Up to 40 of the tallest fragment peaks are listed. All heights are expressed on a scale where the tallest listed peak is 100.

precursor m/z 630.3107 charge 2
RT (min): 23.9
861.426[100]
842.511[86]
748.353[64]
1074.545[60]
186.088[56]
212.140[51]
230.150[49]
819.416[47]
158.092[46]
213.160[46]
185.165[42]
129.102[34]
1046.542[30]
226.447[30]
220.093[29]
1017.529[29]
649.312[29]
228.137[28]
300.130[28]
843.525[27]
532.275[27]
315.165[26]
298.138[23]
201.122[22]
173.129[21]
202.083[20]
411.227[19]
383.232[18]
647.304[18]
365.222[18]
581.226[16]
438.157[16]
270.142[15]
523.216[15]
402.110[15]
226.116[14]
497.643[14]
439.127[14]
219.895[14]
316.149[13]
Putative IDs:
* NAGGVITDDEIR: high, 90%
Modifications: none; Precursor mass error: -6.7 ppm; Intensity explained: 34%; Bonds covered: 7 of 11; Precursor neutral mass: 1258.607 Da; Order not shown by the fragments: N1-A2, D9-R12
Ion assignments:
532.275  y(4)
647.304  y(5) +D
748.353  y(6) +T
861.426  y(7) +I
1017.529  y(9) +GV
1074.545  y(10) +G
186.088  b(2) +NA
300.130  b(4) +GG
158.092  a(2)

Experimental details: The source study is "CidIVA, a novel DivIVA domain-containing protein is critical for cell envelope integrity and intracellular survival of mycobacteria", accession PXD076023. Recorded for this sample: organism: Mycobacterium smegmatis; material: cell lysate immunoprecipitate; treatment: anti-FLAG pull-down; time: 12 h growth. Digestion was done with trypsin. The spectra come from orbitrap, and fragmentation was by HCD.